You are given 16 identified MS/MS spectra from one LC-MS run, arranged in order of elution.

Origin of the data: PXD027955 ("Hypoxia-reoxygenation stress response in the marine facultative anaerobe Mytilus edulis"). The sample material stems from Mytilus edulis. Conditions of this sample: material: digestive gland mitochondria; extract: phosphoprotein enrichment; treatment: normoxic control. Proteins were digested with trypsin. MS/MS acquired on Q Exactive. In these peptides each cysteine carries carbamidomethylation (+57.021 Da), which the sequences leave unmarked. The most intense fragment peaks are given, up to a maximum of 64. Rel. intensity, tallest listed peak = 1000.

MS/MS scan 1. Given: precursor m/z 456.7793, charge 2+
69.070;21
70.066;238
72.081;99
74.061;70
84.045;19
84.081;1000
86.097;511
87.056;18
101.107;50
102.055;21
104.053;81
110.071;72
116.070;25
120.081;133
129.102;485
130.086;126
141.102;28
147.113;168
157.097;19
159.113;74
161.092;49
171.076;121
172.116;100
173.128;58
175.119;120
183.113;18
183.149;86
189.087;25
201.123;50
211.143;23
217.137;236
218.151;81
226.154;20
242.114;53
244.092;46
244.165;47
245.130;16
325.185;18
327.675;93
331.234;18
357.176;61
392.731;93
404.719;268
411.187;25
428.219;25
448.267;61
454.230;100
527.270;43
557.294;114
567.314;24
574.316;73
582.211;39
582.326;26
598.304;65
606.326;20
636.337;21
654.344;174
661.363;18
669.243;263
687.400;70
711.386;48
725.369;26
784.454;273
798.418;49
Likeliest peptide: KPINELAK, probability 99%
Monoisotopic mass: 911.5440 Da
Precursor error: +0.0 ppm
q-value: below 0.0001
Peak labels: imm P 70.066, imm E-H2O 84.045, imm K-NH3 84.081, imm L/I 86.097, imm N 87.056, a1 101.107, imm E 102.055, y1-H2O 129.102, y1-NH3 130.086, y1 147.113, y2-NH3 201.123, y2 218.151, b2 226.154, int PIN 325.185, y3 331.234, int INE 357.176, y7++ 392.731, prec-NH3++ 448.267, int PINE 454.230, y5-NH3 557.294, int PINEL 567.314, y5 574.316, b5 582.326, y6 687.400, y7 784.454

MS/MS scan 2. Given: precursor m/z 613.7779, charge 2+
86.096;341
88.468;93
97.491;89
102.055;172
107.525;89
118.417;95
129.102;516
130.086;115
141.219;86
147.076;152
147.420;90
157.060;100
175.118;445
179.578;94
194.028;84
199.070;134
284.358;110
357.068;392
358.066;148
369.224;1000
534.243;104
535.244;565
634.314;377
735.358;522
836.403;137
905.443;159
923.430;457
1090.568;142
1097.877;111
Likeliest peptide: SSESTTVSASDR, probability 99%
Monoisotopic mass: 1225.5422 Da
Precursor error: -0.8 ppm
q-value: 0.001
Source protein: MACPF domain-containing protein (MEDL_29514, A0A8S3SBE6)
Peak labels: imm E 102.055, a2 147.076, b2-H2O 157.060, y1 175.118, y5 535.244, y6 634.314, y7 735.358, y8 836.403, y9 923.430

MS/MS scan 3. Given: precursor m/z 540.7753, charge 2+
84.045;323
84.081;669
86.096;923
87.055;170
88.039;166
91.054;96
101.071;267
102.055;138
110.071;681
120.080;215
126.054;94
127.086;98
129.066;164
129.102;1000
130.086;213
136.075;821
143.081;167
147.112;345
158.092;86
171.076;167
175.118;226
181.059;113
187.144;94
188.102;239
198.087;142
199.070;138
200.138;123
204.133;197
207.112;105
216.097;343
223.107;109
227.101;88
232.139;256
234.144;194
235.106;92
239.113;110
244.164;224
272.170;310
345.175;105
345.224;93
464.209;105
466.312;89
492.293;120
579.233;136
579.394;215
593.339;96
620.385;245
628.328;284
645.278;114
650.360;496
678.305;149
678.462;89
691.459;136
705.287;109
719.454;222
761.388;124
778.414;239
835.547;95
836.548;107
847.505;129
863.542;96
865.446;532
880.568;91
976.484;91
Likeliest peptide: NTSQGTFIGR, probability 99%
Monoisotopic mass: 1079.5360 Da
Precursor error: +0.1 ppm
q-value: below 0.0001
Source protein: RASA1 (MEDL_58062, A0A8S3UQZ3)
Peak labels: imm Q-NH3 84.045, imm L/I 86.096, a1 87.055, imm Q 101.071, imm F 120.080, y1-NH3 158.092, y1 175.118, a2 188.102, b2-H2O 198.087, b2-NH3 199.070, b2 216.097, y2 232.139, y3 345.224, y4 492.293, y5 593.339, y6 650.360, y7-NH3 761.388, y7 778.414, y8 865.446

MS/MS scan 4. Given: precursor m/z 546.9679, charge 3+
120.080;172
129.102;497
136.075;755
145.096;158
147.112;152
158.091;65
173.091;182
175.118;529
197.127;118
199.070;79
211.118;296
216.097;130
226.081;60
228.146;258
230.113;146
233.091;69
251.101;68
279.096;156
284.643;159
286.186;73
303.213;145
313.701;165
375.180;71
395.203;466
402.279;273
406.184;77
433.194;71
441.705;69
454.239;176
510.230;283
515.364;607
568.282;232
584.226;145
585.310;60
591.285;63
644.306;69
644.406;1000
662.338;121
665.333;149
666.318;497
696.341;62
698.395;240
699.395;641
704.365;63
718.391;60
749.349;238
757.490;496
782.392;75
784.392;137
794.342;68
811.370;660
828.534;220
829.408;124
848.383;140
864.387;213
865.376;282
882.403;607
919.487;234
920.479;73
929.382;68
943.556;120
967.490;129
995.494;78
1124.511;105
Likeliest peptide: ARPENQDALEIVKR, probability 99%
Monoisotopic mass: 1637.8849 Da
Precursor error: -1.9 ppm
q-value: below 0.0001
Source protein: enoyl-CoA hydratase (MEDL_21747, A0A8S3RDS9)
Peak labels: y1-NH3 158.091, y1 175.118, b2-NH3 211.118, b2 228.146, b5++ 284.643, y2-NH3 286.186, y2 303.213, y5-H2O++ 313.701, y3 402.279, b7++ 406.184, b8-NH3++ 433.194, b8++ 441.705, b4 454.239, y4 515.364, b5 568.282, int PENQD 584.226, y5 644.406, b6 696.341, y6 757.490, b7-NH3 794.342, b7 811.370, y7 828.534, b8-H2O 864.387, b8-NH3 865.376, b8 882.403, y8 943.556, a9 967.490, b9 995.494

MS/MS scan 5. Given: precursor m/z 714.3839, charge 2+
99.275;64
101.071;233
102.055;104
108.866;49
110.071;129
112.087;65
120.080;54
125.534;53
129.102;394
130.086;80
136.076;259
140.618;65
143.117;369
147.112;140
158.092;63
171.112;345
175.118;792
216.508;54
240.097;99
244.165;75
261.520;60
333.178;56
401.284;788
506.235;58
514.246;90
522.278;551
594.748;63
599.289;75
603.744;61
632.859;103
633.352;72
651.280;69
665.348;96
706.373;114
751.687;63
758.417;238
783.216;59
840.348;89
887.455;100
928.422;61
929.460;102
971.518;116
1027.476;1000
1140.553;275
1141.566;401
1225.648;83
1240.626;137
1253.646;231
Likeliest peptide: AVVDRENQDLIR, probability 99%
Monoisotopic mass: 1426.7528 Da
Precursor error: +0.3 ppm
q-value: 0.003
Source protein: ATAD3A_B (MEDL_49140, A0A8S3TS71)
Peak labels: imm Q 101.071, imm E 102.055, imm R-NH3 112.087, a2 143.117, y1-NH3 158.092, b2 171.112, y1 175.118, y3 401.284, b9++ 514.246, y8++ 522.278, y6 758.417, y7 887.455, b9 1027.476, b10 1140.553, y9-NH3 1141.566, a11 1225.648, y10-NH3 1240.626, b11 1253.646

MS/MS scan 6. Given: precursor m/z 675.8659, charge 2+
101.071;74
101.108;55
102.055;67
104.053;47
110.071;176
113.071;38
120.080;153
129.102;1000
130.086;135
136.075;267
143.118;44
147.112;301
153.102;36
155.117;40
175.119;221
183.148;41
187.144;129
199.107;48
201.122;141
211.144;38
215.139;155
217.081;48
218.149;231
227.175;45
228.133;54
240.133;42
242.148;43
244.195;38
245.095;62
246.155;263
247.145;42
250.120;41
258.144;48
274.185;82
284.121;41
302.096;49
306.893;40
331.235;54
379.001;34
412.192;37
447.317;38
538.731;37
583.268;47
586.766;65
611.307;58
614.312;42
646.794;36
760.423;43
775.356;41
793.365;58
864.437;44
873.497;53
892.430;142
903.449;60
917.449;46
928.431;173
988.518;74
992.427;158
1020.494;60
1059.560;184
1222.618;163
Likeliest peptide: KYADIDSVQIAK, probability 99%
Monoisotopic mass: 1349.7191 Da
Precursor error: -1.4 ppm
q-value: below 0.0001
Peak labels: imm Q 101.071, a1 101.108, y1-H2O 129.102, y1-NH3 130.086, imm Y 136.075, y1 147.112, y2-NH3 201.122, y2 218.149, y3 331.235, y7 760.423, b7-H2O 775.356, b7 793.365, a8 864.437, y8 873.497, b8 892.430, y9 988.518, b9 1020.494, y10 1059.560, y11 1222.618

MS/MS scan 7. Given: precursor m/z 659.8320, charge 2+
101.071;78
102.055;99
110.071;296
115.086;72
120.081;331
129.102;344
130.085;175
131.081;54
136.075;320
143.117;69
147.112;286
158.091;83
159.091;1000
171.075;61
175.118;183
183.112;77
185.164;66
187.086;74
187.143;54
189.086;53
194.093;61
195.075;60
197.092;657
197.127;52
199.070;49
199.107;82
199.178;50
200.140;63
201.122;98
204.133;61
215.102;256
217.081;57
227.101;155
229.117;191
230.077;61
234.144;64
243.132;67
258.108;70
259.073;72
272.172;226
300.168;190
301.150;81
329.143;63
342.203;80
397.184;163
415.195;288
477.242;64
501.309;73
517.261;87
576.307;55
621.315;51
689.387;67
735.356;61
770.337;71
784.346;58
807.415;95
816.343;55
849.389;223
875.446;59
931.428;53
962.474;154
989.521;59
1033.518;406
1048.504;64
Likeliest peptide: (ac)-TAAPETVEMTVK, probability 90%
Monoisotopic mass: 1317.6486 Da
Precursor error: +0.6 ppm
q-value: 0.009
Source protein: Mitochondrial 2-oxodicarboxylate carrier (MEDL_34086, A0A8S3SRH6)
Peak labels: imm E 102.055, y1-H2O 129.102, y1-NH3 130.085, y1 147.112, b2-H2O 197.092, b2 215.102, y9++ 517.261, y7 807.415, y9 1033.518

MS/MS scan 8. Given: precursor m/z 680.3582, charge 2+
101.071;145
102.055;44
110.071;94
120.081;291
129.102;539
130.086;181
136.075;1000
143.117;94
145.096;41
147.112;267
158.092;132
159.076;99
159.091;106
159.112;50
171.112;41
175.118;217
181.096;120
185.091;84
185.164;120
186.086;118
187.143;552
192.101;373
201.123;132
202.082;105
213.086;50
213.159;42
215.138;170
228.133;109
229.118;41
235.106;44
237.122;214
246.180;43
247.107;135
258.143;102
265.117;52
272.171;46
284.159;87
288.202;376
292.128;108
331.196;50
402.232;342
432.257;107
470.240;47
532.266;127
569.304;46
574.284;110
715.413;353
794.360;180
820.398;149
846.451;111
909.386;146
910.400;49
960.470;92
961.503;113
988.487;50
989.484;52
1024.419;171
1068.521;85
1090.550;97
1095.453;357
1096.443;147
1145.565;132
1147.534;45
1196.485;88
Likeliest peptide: TLNANMPSVWVK, probability 99%
Monoisotopic mass: 1358.7017 Da
Precursor error: +0.1 ppm
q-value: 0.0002
Peak labels: y1-H2O 129.102, y1-NH3 130.086, y1 147.112, imm W 159.091, a2 187.143, b2 215.138, y2 246.180, int PSV 284.159, y3 432.257, int PSVW 470.240, int PSVWV 569.304, y6 715.413, y7 846.451, y10 1145.565

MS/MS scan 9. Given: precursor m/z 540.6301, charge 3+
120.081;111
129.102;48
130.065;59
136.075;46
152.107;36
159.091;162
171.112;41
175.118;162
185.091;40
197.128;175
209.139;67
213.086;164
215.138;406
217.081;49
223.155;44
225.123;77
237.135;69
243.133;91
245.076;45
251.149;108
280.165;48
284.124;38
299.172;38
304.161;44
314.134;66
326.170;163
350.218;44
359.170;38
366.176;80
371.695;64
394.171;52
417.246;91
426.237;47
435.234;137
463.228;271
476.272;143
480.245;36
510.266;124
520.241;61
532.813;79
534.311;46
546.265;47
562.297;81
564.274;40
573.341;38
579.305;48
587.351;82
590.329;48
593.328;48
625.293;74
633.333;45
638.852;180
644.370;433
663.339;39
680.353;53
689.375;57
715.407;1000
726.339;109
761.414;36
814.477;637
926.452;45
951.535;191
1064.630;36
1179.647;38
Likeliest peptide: ELTPDLHVAGGLIER, probability 99%
Monoisotopic mass: 1618.8679 Da
Precursor error: +0.4 ppm
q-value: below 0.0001
Source protein: Uncharacterized protein (MEDL_47423, A0A8S3TU63)
Peak labels: int VA 171.112, y1 175.118, int PD-CO 185.091, int HV-CO 209.139, int PD 213.086, a2 215.138, int LH-CO 223.155, b2-H2O 225.123, int HV 237.135, b2 243.133, int LH 251.149, int AGGL 299.172, y2 304.161, int TPD 314.134, b3-H2O 326.170, int LHV 350.218, int DLH 366.176, y3 417.246, y12+++ 426.237, int PDLH 463.228, y9++ 476.272, y10++ 532.813, int PDLHV 562.297, y5 587.351, y11++ 590.329, int PDLHVA 633.333, y12++ 638.852, y6 644.370, y13++ 689.375, y7 715.407, y8 814.477, y9 951.535, y10 1064.630, y11 1179.647

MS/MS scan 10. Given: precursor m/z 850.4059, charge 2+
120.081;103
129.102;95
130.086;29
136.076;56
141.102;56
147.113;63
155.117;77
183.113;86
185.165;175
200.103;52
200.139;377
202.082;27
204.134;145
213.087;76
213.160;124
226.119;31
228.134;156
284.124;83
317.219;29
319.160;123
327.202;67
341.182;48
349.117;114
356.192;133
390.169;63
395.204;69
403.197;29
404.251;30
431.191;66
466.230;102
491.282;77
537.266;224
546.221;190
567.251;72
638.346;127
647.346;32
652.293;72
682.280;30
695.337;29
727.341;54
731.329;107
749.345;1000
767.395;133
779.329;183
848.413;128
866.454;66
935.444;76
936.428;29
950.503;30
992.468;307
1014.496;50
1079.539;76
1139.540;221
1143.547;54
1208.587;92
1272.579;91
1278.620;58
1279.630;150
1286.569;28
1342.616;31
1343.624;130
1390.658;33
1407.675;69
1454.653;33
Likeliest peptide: VINSM(ox)FGSVPDAFDGK, probability 99%
Monoisotopic mass: 1698.7923 Da
Precursor error: +2.9 ppm
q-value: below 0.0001
Source protein: Uncharacterized protein (MEDL_51078, A0A8S3U042)
Peak labels: imm F 120.081, y1-H2O 129.102, y1-NH3 130.086, y1 147.113, a2 185.165, int NS 202.082, y2 204.134, int PD 213.087, b2 213.160, int PDA 284.124, y3 319.160, b3 327.202, int GSVP 341.182, int NSM(ox) 349.117, int PDAF 431.191, y4 466.230, y5 537.266, int PDAFD 546.221, y6 652.293, y7-H2O 731.329, y7 749.345, y8 848.413, y9 935.444, y10 992.468, y11 1139.540, y12 1286.569
Probably co-isolated: NIQAEEM(ox)VEFSSGLK (2+), giving b2 228.134, y3 317.219, b3 356.192, y4 404.251, y5 491.282, y6 638.346, y7 767.395, y8 866.454, y12 1342.616

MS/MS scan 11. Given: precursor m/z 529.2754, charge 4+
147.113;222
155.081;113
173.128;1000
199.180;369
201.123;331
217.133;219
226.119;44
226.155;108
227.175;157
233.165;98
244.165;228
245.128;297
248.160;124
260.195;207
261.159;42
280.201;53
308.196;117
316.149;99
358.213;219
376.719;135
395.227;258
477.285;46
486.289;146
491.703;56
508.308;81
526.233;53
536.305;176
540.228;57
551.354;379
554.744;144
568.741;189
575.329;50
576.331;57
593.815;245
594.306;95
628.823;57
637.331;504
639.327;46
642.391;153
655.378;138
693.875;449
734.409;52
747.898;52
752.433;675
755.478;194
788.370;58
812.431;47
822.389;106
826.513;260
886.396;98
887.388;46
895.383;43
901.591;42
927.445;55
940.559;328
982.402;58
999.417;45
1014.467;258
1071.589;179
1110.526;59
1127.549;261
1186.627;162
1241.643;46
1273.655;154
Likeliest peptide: GPSSESM(ox)HLGHLIPFIFTK, probability 99%
Monoisotopic mass: 2113.0666 Da
Precursor error: +2.8 ppm
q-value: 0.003
Peak labels: y1 147.113, b2 155.081, y2 248.160, y6++ 376.719, y3 395.227, y4 508.308, b11++ 568.741, y5 655.378, y6 752.433, b10 999.417

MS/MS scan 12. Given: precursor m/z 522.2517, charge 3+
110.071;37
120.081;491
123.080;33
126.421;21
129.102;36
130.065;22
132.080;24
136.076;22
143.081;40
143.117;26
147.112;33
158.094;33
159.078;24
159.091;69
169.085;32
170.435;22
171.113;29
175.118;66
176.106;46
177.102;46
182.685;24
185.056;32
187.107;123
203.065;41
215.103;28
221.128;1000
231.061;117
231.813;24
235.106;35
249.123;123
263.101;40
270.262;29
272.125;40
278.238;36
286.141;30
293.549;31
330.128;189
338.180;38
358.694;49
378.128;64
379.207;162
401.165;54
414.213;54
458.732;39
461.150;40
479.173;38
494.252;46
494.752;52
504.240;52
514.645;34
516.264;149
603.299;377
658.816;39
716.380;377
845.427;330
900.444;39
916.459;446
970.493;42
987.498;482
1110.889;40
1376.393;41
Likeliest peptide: TFDDVAAELSHGFR, probability 99%
Monoisotopic mass: 1563.7318 Da
Precursor error: +1.0 ppm
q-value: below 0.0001
Source protein: Major facilitator superfamily (MFS) profile domain-containing protein (MEDL_19721, A0A8S3REW9)
Peak labels: imm H 110.071, imm F 120.081, int AA 143.081, int VA-CO 143.117, y1-NH3 158.094, int VA 171.113, y1 175.118, int DV-CO 187.107, int DD-CO 203.065, int DV 215.103, a2 221.128, int DD 231.061, int FD-CO 235.106, b2 249.123, int FD 263.101, int AAE 272.125, int DVA 286.141, int DDV 330.128, int LSH 338.180, y6++ 358.694, int FDD 378.128, y3 379.207, int DDVA 401.165, y7-H2O++ 414.213, y8++ 458.732, b4 479.173, y9++ 494.252, y9++ isotope 494.752, y4 516.264, y5 603.299, y12++ 658.816, y6 716.380, y7 845.427, y8 916.459, y9 987.498

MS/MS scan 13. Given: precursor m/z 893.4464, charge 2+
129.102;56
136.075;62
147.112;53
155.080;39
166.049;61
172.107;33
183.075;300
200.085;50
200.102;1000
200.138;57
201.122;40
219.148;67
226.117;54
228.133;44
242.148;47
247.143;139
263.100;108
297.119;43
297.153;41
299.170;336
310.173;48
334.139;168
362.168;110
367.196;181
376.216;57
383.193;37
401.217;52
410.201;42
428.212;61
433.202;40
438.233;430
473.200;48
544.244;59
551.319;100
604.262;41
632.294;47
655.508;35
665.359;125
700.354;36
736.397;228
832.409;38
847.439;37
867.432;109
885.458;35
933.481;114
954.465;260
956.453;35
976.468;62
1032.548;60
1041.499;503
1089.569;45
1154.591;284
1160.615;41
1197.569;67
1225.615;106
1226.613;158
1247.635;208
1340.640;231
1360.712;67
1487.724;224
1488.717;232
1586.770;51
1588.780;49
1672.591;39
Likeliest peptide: AQVFDALSSMANIAGYK, probability 99%
Monoisotopic mass: 1784.8767 Da
Precursor error: +0.9 ppm
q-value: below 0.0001
Source protein: proton-translocating NAD(P)(+) transhydrogenase (MEDL_67660, A0A8S3VMN0)
Peak labels: y1-H2O 129.102, imm Y 136.075, y1 147.112, a2 172.107, b2-NH3 183.075, b2 200.102, int QV-CO 200.138, int LS 201.122, int VF-CO 219.148, int QV 228.133, int IAG 242.148, int VF 247.143, int FD 263.100, b3 299.170, y2 310.173, int FDA 334.139, int VFD 362.168, y3 367.196, y4 438.233, b5-NH3 544.244, y5 551.319, b6 632.294, y6 665.359, y7 736.397, b8 832.409, y8 867.432, y9 954.465, y10 1041.499, y11 1154.591, y12 1225.615, y12 isotope 1226.613, y13 1340.640, y14 1487.724, y14 isotope 1488.717, y15 1586.770

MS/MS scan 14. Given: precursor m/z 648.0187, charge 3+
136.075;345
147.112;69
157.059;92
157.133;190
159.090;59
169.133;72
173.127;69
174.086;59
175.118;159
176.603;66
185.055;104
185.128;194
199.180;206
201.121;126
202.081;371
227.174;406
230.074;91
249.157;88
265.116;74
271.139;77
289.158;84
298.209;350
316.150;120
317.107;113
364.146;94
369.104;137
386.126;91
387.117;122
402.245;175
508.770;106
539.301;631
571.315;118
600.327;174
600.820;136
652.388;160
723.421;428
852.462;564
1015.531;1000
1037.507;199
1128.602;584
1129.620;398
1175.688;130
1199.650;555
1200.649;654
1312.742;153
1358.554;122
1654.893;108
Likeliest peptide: SNDSILLALYEAIHLNR, probability 99%
Monoisotopic mass: 1941.0320 Da
Precursor error: +1.2 ppm
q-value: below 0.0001
Peak labels: imm Y 136.075, int LA-CO 157.133, int SI-CO 173.127, a2 174.086, y1 175.118, b2-NH3 185.055, int LA 185.128, int IL-CO 199.180, int SI 201.121, b2 202.081, int IL 227.174, int ND 230.074, y2 289.158, int LLA 298.209, int DSI 316.150, b3 317.107, int YEA 364.146, b4-H2O 386.126, b4-NH3 387.117, y3 402.245, y4 539.301, y10++ 600.327, y5 652.388, y6 723.421, y7 852.462, y8 1015.531, y9 1128.602, y10 1199.650, y10 isotope 1200.649, y11 1312.742

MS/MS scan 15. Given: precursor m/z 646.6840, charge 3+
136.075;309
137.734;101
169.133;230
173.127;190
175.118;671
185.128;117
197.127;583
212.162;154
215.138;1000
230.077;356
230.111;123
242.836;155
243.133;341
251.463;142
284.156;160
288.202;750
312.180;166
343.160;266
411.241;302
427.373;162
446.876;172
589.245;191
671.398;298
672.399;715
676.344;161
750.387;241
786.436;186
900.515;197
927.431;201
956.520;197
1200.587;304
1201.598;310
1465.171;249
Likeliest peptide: ELVSPVLEDAVDFLVHR, probability 99%
Monoisotopic mass: 1937.0258 Da
Precursor error: +2.2 ppm
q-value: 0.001
Source protein: Uncharacterized protein (MEDL_37276, A0A8S3T0A8)
Peak labels: y1 175.118, a2 215.138, b2 243.133, int VSP 284.156, y2 312.180, y3 411.241, y5 671.398, y6 786.436, y8 956.520, y10 1200.587, y10 isotope 1201.598

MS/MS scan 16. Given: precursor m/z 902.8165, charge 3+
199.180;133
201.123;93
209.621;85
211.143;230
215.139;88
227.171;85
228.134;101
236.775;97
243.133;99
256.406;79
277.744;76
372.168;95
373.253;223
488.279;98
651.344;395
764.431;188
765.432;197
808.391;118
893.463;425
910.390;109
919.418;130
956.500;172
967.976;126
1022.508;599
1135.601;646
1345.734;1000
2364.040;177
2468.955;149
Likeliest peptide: VLTDQLTGGAIEYPLIEEIYDVVR, probability 90%
Monoisotopic mass: 2705.4164 Da
Precursor error: +4.2 ppm
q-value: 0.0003
Source protein: RETSAT (MEDL_20503, A0A8S3RM98)
Peak labels: int PL 211.143, int LT 215.139, int IE 243.133, y3 373.253, y4 488.279, y5 651.344, y6 764.431, y7 893.463, b10 956.500, y8 1022.508, y9 1135.601, y11 1345.734